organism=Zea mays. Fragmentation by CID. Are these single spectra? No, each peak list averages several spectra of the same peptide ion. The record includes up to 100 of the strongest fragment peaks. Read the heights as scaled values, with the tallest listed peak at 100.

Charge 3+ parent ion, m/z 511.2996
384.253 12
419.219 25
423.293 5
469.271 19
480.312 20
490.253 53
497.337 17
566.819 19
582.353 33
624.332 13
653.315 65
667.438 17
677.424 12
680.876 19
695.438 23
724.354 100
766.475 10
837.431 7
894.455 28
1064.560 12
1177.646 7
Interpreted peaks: 419.219 [y4]; 490.253 [y5]; 653.315 [y6]; 667.438 [a8]; 677.424 [b8-H2O]; 695.438 [b8]; 724.354 [y7]; 837.431 [y8]; 894.455 [y9]; 1064.560 [y11]; 1177.646 [y12]
Sequence: IGAILGLGIAYAGSQK - 99%
Modified residues: none; Elemental formula: C70H118N18O20; Bond coverage: 8 of 15; Residues whose order the peaks leave open: I1-I4, G6-L7, G13-K16